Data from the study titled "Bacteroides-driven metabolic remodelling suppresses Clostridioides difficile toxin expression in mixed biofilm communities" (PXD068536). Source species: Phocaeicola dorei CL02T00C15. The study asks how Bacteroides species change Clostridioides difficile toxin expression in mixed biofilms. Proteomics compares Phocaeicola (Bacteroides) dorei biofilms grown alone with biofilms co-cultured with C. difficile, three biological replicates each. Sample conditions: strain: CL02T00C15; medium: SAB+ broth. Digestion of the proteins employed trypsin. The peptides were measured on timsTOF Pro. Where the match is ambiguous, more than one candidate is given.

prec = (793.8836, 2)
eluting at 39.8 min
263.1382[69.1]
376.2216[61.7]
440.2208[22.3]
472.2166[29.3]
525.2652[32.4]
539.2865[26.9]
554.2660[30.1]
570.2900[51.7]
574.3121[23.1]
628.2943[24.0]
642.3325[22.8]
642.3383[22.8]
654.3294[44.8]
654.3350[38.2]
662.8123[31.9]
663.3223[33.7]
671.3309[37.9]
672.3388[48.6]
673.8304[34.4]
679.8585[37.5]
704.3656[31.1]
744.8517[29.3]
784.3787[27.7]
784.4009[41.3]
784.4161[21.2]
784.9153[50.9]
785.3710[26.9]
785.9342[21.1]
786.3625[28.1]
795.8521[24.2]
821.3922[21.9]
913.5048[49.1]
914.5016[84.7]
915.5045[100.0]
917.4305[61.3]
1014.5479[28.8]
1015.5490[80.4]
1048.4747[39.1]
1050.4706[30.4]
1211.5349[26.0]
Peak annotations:
574.3121	y5
917.4305	y8 +NDN
1048.4747	y9 +M
1211.5349	y10 +Y
662.8123	y11^2 +L
263.1382	b2 +VY
376.2216	b3 +L
539.2865	b4 +Y
784.3787	b6 +MN
671.3309	y6-NH3
786.3625	y7-NH3
785.3710	precursor-NH3^2
440.2208	int. YLY
Assignment: VYLYMNDNENALK
Estimated confidence: 99%
Modifications: none
Molecular formula: C70H107N17O23S
Mass error: +5.0 ppm
Share of listed intensity explained: 31%
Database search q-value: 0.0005
Neutral mass: 1585.753 Da
Residues the ladder does not order: V1-Y2, D7-N8, E9-K13